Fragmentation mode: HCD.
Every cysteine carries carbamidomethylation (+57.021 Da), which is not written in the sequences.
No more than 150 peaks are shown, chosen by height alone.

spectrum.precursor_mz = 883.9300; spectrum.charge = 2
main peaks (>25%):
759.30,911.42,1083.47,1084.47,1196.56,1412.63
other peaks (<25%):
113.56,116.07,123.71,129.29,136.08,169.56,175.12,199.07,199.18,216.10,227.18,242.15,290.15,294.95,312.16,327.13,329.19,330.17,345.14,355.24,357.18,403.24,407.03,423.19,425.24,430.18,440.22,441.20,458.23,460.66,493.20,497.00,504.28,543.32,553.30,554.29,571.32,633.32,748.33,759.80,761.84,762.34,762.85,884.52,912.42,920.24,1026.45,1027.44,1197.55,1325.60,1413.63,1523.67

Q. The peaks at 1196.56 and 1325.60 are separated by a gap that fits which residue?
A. Measured gap 129.04 versus residue mass 129.04: a match to glutamate (E).

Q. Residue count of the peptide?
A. Its length is 15 residues.

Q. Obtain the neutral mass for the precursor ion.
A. 1765.845 Da = 2 × (m/z − 1.00728).

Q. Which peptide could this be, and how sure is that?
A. LLQSEIGDYDETLDR
Confidence: almost certain, 99%

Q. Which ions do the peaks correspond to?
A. 136.08 (immonium Y), 175.12 (y1), 199.18 (a2), 216.10 (internal QS), 227.18 (b2), 242.15 (internal LQ), 290.15 (y2), 312.16 (internal SEI-H2O), 327.13 (internal QSE-H2O), 329.19 (internal LQS), 330.17 (internal SEI), 345.14 (internal QSE), 355.24 (b3), 403.24 (y3), 425.24 (b4-NH3), 458.23 (internal LQSE), 504.28 (y4), 543.32 (a5), 553.30 (b5-H2O), 554.29 (b5-NH3), 571.32 (b5), 633.32 (y5), 761.84 (y13-H2O^2), 762.34 (y13-H2O^2+i), 762.85 (y13-H2O^2+2i), 911.42 (y7), 912.42 (y7+i), 1026.45 (y8), 1083.47 (y9), 1084.47 (y9+i), 1196.56 (y10), 1197.55 (y10+i), 1325.60 (y11), 1412.63 (y12), 1413.63 (y12+i), 1523.67 (y13-NH3)